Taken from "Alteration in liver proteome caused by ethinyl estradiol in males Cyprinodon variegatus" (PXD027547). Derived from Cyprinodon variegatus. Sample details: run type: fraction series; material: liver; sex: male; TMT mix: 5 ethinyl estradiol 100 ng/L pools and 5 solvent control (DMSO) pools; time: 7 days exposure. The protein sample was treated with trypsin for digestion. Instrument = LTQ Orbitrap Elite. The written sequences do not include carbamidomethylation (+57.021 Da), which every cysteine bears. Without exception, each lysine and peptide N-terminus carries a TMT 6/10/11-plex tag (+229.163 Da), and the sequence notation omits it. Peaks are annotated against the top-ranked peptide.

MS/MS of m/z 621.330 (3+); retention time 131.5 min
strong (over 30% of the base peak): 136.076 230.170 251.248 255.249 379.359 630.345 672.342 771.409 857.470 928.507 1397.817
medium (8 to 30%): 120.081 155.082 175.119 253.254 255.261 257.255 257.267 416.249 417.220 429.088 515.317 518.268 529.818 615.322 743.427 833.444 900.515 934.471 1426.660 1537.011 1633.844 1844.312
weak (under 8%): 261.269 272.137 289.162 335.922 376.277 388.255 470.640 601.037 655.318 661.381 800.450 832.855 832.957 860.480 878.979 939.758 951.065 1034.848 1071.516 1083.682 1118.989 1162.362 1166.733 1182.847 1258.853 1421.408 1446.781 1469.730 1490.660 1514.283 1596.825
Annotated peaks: y1+ +R (175.119), y2+ +N (289.162), y3+ +Q (417.220), y4+ +T (518.268), y5+ +P (615.322), y6+ +G (672.342), y7+ +V (771.409), y8+ +Y (934.471), b1+ +W (416.249), b2+ +V (515.317), b3+ +D (630.345), b4+ +L (743.427), b5+ +G (800.450), b6+ +G (857.470), b7+ +A (928.507), y2-NH3+ (272.137), y6-NH3+ (655.318), a1+ (388.255), a7+ (900.515), internal GP (155.082), imm Y (136.076), tag ion (230.170)
Possible identities:
* WVDLGGAYVGPTQNR, probability 99%
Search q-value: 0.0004 | Source protein: monoamine oxidase (A0A3Q2CV34) | Species: Cyprinodon variegatus | Residues whose order the peaks leave open: none